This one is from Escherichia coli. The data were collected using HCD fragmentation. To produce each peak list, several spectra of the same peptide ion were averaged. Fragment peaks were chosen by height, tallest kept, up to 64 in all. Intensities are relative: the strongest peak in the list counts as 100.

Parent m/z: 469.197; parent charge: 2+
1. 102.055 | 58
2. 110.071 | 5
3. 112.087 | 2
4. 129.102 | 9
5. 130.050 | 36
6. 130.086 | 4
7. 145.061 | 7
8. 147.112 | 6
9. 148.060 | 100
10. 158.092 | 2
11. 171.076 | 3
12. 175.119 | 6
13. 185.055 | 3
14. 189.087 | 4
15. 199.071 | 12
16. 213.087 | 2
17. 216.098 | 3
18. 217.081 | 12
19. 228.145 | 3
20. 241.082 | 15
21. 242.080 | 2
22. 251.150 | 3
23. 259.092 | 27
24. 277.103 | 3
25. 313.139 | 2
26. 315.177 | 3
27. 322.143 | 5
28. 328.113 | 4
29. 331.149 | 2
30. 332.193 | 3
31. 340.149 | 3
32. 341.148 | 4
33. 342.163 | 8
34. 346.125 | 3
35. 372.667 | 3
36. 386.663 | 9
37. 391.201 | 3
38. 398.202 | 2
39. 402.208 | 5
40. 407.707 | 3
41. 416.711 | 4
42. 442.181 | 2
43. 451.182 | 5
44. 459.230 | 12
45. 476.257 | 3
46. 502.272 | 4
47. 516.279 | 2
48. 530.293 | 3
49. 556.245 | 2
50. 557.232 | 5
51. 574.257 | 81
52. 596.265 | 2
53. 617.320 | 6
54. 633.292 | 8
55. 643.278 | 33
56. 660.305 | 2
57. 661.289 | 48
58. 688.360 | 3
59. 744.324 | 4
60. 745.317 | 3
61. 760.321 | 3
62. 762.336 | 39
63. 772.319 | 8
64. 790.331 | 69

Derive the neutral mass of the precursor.
The m/z less the proton mass (1.00728), all multiplied by 2, is 936.379 Da.

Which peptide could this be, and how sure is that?
  RASSGDSEE (99%)

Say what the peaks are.
102.055  imm. E
112.087  imm. R-NH3
130.050  y1-H2O
145.061  internal-SG
148.060  y1
189.087  internal-SE-CO
199.071  internal-SE-H2O
217.081  internal-SE
228.145  b2
259.092  y2-H2O
277.103  y2
315.177  b3
322.143  b7-H2O^2
331.149  b7^2
346.125  y3-H2O
386.663  b8-H2O^2
402.208  b4
459.230  b5
556.245  b6-H2O
557.232  b6-NH3
574.257  b6
633.292  a7
643.278  b7-H2O
661.289  b7
762.336  a8
772.319  b8-H2O
790.331  b8

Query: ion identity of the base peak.
The peak at m/z 148.060 comes from y1, that is, the last residue (E), charge 1+.